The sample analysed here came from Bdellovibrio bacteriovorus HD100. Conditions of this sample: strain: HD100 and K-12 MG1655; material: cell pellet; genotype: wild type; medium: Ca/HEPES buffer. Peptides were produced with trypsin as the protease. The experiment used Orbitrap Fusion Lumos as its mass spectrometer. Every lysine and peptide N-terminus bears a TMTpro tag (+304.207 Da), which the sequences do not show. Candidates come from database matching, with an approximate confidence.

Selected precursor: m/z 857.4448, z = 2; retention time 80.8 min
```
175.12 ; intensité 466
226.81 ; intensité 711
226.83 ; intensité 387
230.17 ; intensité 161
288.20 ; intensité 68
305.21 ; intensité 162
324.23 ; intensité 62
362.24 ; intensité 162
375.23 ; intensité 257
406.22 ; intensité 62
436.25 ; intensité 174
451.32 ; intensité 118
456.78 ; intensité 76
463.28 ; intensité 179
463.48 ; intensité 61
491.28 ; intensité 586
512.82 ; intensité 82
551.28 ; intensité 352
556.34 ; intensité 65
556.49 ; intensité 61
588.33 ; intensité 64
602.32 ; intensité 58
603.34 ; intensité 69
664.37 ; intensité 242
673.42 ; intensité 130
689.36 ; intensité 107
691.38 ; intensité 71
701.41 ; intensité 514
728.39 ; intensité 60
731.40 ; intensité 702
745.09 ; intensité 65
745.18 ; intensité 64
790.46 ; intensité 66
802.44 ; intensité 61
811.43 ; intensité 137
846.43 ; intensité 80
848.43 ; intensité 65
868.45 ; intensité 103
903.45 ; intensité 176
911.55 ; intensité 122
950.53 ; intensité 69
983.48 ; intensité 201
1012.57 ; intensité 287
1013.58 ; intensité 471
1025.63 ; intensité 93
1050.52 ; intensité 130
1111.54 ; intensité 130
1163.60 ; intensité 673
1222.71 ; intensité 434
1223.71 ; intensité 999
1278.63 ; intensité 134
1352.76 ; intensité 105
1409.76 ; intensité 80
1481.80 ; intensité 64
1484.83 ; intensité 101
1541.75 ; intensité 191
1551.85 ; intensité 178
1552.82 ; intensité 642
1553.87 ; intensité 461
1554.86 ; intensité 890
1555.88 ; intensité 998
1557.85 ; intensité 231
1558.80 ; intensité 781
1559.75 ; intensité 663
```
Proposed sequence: MDLFGDQVESLR (prob. 99%)
Modified residues: only the fixed ones
Elemental formula: C68[13C]7H121N17[15N]2O24S
Calculated monoisotopic mass: 1712.8728 Da
Precursor error: +1.3 ppm
Share of listed intensity explained: 27%
Backbone bonds with an ion: 10 of 11
Protein match: Transcription-repair-coupling factor (mfd, Q6MGN1)
Protein positions: 194-205
Assignments:
y1	175.12
y2	288.20
y3	375.23
y5	603.34
y6	731.40
y7	846.43
y8	903.45
y9	1050.52
y10	1163.60
y11	1278.63
b1	436.25
b2	551.28
b3	664.37
b4	811.43
b5	868.45
b6	983.48
b7	1111.54
p-H2O++	848.43
tag ion	305.21
Looks chimeric with: GEPLPLLSQVAER (2+, m/z 857.00): b2 491.28, b3 588.33, y5 602.32, y6 689.36, b4 701.41, y7 802.44, b6 911.55, y9 1012.57, y11 1222.71